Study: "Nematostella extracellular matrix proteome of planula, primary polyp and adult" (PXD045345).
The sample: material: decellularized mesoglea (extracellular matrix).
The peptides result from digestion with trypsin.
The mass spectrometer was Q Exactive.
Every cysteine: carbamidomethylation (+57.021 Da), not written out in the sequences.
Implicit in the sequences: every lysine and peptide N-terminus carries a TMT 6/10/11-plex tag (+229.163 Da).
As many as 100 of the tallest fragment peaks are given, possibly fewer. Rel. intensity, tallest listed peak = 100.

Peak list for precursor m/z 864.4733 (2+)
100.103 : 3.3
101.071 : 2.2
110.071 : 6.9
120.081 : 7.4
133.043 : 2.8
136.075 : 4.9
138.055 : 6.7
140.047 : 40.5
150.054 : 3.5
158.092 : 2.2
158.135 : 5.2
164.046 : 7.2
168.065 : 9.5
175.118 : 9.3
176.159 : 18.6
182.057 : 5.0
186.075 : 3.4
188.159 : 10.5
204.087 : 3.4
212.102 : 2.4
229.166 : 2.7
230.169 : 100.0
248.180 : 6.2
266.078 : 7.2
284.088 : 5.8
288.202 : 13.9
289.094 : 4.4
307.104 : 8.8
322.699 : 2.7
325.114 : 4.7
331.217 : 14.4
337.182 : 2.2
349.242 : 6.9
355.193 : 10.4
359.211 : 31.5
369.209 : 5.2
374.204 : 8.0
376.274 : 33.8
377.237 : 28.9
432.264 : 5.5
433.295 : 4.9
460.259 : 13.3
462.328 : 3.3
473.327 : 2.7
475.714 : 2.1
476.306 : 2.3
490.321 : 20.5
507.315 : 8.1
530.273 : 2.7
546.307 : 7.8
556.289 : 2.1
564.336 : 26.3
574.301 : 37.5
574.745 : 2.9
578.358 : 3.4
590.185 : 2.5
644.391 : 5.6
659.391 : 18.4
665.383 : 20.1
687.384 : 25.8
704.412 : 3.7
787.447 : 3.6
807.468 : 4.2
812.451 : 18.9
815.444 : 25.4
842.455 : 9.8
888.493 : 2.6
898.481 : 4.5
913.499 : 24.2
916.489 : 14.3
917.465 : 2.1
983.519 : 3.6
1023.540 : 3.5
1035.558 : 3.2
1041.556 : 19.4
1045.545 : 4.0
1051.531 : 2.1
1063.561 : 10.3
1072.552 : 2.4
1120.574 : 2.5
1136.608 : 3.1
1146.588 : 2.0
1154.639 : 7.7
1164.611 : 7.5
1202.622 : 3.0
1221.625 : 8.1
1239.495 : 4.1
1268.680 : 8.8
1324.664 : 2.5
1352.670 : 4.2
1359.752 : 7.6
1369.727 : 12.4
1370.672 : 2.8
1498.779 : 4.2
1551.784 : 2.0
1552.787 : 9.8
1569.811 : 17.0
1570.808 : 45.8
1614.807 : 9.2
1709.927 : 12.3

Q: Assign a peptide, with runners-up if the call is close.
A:
1. ETNIQTFTGMK (prob. 0.99)

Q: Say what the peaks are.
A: 230.169 (cleaved tag) | 574.301 (b3) | 376.274 (y1) | 359.211 (b1) | 564.336 (y3) | 687.384 (b4) | 815.444 (b5) | 913.499 (y6) | 665.383 (y4) | 1041.556 (y7) | 812.451 (y5) | 659.391 (a4) | 331.217 (a1) | 916.489 (b6) | 460.259 (b2) | 1369.727 (y10) | 1063.561 (b7) | 1268.680 (y9) | 507.315 (y2) | 1221.625 (b9) | 546.307 (a3) | 1154.639 (y8) | 1164.611 (b8) | 120.081 (Imm-F) | 432.264 (a2) | 898.481 (b6-H2O) | 1352.670 (b10) | 1045.545 (b7-H2O) | 787.447 (a5) | 1023.540 (y7-H2O) | 1035.558 (a7) | 1136.608 (a8) | 888.493 (a6) | 1324.664 (a10) | 101.071 (Imm-Q) | 556.289 (b3-H2O) | 1146.588 (b8-H2O)

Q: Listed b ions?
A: b1, b2, b3, b4, b5, b6, b7, b8, b9 and b10.

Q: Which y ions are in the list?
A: y1, y2, y3, y4, y5, y6, y7, y8, y9 and y10.

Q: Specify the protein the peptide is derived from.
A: Selenocysteine-specific elongation factor (NEMVEDRAFT_v1g165791, A7S2Z6), residues 476 to 486.

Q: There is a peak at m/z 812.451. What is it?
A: Ion y5 is the peak at m/z 812.451: the last 5 residues (FTGMK), charge 1+.